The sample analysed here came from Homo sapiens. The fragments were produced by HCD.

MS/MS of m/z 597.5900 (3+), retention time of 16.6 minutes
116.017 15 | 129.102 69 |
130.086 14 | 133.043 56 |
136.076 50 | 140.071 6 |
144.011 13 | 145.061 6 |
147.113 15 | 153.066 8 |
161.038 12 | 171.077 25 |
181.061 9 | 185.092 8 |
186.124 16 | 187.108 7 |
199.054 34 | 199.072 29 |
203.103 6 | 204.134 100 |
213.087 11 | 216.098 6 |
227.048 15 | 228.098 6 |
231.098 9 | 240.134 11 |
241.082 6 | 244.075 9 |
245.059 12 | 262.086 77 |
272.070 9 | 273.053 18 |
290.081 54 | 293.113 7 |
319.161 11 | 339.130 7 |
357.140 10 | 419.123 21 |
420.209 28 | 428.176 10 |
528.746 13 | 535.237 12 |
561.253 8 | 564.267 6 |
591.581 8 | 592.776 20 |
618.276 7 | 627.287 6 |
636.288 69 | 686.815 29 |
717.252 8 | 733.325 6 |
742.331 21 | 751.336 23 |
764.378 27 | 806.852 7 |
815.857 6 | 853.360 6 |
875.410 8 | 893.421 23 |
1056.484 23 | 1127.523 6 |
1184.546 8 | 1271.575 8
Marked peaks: 147.113: y1 +K | 204.134: y2 +G | 319.161: y3 +D | 420.209: y4 +T | 535.237: y5 +D | 636.288: y6 +T | 764.378: y7 +K | 893.421: y8 +E | 1056.484: y9 +Y | 528.746: y9^2 | 1127.523: y10 +A | 564.267: y10^2 | 1184.546: y11 +G | 592.776: y11^2 | 1271.575: y12 +S | 686.815: y13^2 +T | 751.336: y14^2 +E | 815.857: y15^2 +E | 290.081: b2 +C[Carbamidomethyl]E | 419.123: b3 +E | 129.102: y1-18 | 130.086: y1-17 | 186.124: y2-18 | 187.108: y2-17 | 618.276: y6-18 | 875.410: y8-18 | 627.287: y12-18^2 | 742.331: y14-18^2 | 806.852: y15-18^2 | 272.070: b2-18 | 717.252: b7-18 | 133.043: a1 | 262.086: a2 | 591.581: precursor-18^3 | 145.061: int(SG) | 203.103: int(ET-28) | 213.087: int(ET-18) | 216.098: int(SGA) | 231.098: int(ET) | 293.113: int(YE) | 136.076: Y immonium
Match: C[Carbamidomethyl]EETSGAYEKTDTDGK, fairly high, 90%
Theoretical neutral mass: 1789.7312 Da | Precursor error: +9.4 ppm | Bonds covered: 15 of 15 | From protein: Protein AMBP (AMBP, P02760) | Residues: 91-106 | Species: Homo sapiens | Neutral mass: 1789.748 Da | Residues whose order the peaks leave open: none